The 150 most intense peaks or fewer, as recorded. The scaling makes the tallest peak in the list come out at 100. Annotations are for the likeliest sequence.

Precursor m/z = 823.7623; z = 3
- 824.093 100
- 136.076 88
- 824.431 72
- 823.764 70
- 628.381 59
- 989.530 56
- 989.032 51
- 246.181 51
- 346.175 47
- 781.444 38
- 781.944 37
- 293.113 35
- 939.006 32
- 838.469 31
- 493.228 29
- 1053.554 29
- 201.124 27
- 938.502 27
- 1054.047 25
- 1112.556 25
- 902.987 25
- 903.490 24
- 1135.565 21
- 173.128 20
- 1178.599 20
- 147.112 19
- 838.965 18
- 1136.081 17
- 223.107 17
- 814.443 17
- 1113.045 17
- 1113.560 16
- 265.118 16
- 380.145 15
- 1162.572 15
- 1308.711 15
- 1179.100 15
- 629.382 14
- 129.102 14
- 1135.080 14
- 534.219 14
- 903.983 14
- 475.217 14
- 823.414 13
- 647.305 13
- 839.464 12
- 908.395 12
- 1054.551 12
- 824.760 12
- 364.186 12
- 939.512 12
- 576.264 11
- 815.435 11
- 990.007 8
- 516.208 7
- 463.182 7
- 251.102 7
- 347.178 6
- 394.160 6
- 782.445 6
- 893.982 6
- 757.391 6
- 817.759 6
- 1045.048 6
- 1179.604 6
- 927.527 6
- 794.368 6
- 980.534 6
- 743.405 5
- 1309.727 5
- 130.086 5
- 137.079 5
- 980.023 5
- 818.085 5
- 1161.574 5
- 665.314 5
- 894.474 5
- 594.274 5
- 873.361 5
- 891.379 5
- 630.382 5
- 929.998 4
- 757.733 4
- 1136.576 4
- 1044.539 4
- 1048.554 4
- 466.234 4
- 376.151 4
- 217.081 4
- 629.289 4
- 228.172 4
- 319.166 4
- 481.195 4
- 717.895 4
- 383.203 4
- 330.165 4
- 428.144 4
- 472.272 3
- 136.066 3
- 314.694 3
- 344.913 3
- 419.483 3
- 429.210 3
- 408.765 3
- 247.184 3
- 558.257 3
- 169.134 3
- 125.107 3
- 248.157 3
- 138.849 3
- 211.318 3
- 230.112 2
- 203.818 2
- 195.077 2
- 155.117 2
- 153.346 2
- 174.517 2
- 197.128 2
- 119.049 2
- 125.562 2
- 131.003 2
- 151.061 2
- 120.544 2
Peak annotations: 147.112 = y1; 246.181 = y2; 472.272 = y4; 628.381 = y5; 314.694 = y5++; 743.405 = y6; 814.443 = y7; 927.527 = y8; 1308.711 = y12; 781.444 = y14++; 838.469 = y15++; 902.987 = y16++; 938.502 = y17++; 989.032 = y18++; 1053.554 = y19++; 1135.080 = y20++; 1178.599 = y21++; 201.124 = b2; 364.186 = b3; 493.228 = b4; 594.274 = b5; 665.314 = b6; 794.368 = b7; 908.395 = b8; 1161.574 = b10; 1112.556 = b20++; 129.102 = y1-H2O; 130.086 = y1-NH3; 228.172 = y2-H2O; 893.982 = y16-H2O++; 929.998 = y17-NH3++; 980.023 = y18-H2O++; 1044.539 = y19-H2O++; 346.175 = b3-H2O; 475.217 = b4-H2O; 576.264 = b5-H2O; 647.305 = b6-H2O; 891.379 = b8-NH3; 173.128 = a2; 817.759 = precursor-H2O+++; 823.764 = precursor+++; 169.134 = internal PV-CO; 197.128 = internal PV; 223.107 = internal SY-CO; 251.102 = internal SY; 265.118 = internal YE-CO; 293.113 = internal YE; 376.151 = internal YET-H2O; 380.145 = internal SYE; 383.203 = internal RPE; 394.160 = internal YET; 481.195 = internal SYET; 136.076 = immonium Y; 137.079 = immonium Y isotope; 247.184 = y2 isotope; 347.178 = b3-H2O isotope; 629.382 = y5 isotope; 630.382 = y5 2nd isotope; 781.944 = y14++ isotope; 782.445 = y14++ 2nd isotope; 824.093 = precursor+++ isotope; 824.431 = precursor+++ 2nd isotope; 824.760 = precursor+++ 3rd isotope; 838.965 = y15++ isotope; 839.464 = y15++ 2nd isotope; 903.490 = y16++ isotope; 903.983 = y16++ 2nd isotope; 939.006 = y17++ isotope; 939.512 = y17++ 2nd isotope; 989.530 = y18++ isotope; 1045.048 = y19-H2O++ isotope; 1054.047 = y19++ isotope; 1054.551 = y19++ 2nd isotope; 1179.100 = y21++ isotope; 1179.604 = y21++ 2nd isotope
Best match: LSYETAENPRPVGQLADRPEVK
Est. probability: 0.99
Alternatives: none found
Mods: none; Chemical formula: C107H173N31O36; Calculated mass: 2468.2660 Da; Precursor error: -0.4 ppm; Bond coverage: 16 of 21; Protein: Reticulon-1 (RTN1, Q16799); Location: 366-387; Taxon: Homo sapiens; Precursor neutral mass: 2468.265 Da; Order not shown by the fragments: P9-R10, P11-Q14, P19-E20

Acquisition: Organism: Homo sapiens. The data were collected using HCD fragmentation.